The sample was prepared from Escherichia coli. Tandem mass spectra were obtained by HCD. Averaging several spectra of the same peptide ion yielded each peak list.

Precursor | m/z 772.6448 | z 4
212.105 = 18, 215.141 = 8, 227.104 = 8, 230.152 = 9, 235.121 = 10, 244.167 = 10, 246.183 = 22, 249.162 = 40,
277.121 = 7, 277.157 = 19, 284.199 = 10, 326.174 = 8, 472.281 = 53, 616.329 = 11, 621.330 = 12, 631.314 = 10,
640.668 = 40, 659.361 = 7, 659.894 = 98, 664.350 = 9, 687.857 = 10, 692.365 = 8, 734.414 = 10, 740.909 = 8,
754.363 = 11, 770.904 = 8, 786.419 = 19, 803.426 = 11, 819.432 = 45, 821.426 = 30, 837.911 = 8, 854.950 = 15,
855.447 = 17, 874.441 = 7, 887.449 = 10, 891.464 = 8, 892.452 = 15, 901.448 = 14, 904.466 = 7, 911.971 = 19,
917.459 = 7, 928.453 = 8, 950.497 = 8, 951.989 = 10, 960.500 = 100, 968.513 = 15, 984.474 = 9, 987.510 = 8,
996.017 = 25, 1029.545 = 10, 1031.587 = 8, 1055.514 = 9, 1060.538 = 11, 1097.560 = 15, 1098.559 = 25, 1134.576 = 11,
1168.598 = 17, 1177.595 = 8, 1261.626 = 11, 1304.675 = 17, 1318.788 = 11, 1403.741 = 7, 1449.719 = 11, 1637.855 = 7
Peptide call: IYTKDISFEAPNAPHVFQKDWQPEVK (0.99)
Modified residues: none | Calculated monoisotopic mass: 3086.5502 Da | Bonds covered: 17 of 25 | Protein: Protein-export protein SecB (secB, P0AG86) | Protein's organism: Escherichia coli
Identified fragments:
212.105 = 18 internal-PN, 215.141 = 8 unknown, 227.104 = 8 internal-PE, 230.152 = 9 internal-TK, 235.121 = 10 internal-PH, 244.167 = 10 unknown, 246.183 = 22 y2+, 249.162 = 40 a2+,
277.121 = 7 internal-FE, 277.157 = 19 b2+, 284.199 = 10 unknown, 326.174 = 8 internal-PEV, 472.281 = 53 y4+, 616.329 = 11 internal-PNAPHV, 621.330 = 12 b5+, 631.314 = 10 unknown,
640.668 = 40 y16+++, 659.361 = 7 unknown, 659.894 = 98 unknown, 664.350 = 9 y17+++, 687.857 = 10 unknown, 692.365 = 8 unknown, 734.414 = 10 b6+, 740.909 = 8 unknown,
754.363 = 11 unknown, 770.904 = 8 y12++, 786.419 = 19 y6+, 803.426 = 11 unknown, 819.432 = 45 y13++, 821.426 = 30 unknown, 837.911 = 8 unknown, 854.950 = 15 y14++,
855.447 = 17 y14++ M+1, 874.441 = 7 unknown, 887.449 = 10 unknown, 891.464 = 8 unknown, 892.452 = 15 unknown, 901.448 = 14 y7+, 904.466 = 7 unknown, 911.971 = 19 y15++,
917.459 = 7 unknown, 928.453 = 8 unknown, 950.497 = 8 b8-H2O+, 951.989 = 10 y16-NH3++, 960.500 = 100 y16++, 968.513 = 15 b8+, 984.474 = 9 unknown, 987.510 = 8 y17-NH3++,
996.017 = 25 y17++, 1029.545 = 10 y8+, 1031.587 = 8 unknown, 1055.514 = 9 unknown, 1060.538 = 11 y18++, 1097.560 = 15 b9+, 1098.559 = 25 unknown, 1134.576 = 11 unknown,
1168.598 = 17 b10+, 1177.595 = 8 y20++, 1261.626 = 11 unknown, 1304.675 = 17 y10+, 1318.788 = 11 unknown, 1403.741 = 7 y11+, 1449.719 = 11 unknown, 1637.855 = 7 y13+